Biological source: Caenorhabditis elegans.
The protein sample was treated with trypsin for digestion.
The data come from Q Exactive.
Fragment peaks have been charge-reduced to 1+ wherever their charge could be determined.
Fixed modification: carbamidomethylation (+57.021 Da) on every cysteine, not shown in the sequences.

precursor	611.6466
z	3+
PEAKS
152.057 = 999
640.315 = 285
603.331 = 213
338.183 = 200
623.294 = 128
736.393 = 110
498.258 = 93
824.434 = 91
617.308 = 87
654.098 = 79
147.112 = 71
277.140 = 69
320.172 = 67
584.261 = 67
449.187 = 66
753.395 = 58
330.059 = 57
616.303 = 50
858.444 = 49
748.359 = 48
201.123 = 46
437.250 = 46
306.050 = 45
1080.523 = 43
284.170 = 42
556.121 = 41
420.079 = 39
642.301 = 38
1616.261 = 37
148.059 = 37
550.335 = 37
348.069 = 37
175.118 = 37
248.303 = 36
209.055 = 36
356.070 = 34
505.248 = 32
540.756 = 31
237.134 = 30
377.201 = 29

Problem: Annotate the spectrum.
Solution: y1 (147.112), b2 (201.123), y2 (284.170), b3-H2O (320.172), b3 (338.183), y6++ (377.201), b4 (437.250), b10++ (505.248), y10-NH3++ (540.756), b5 (550.335), y5-NH3 (623.294), y5 (640.315), y12++ (642.301), b7 (736.393), y6 (753.395), y7 (824.434), b11 (1080.523)

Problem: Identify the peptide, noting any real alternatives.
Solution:
  LSHVLGETGDALNNQHK (confidence 99%)

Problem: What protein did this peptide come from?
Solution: Clustered mitochondria protein homolog (clu-1, P34466), residues 998 to 1014.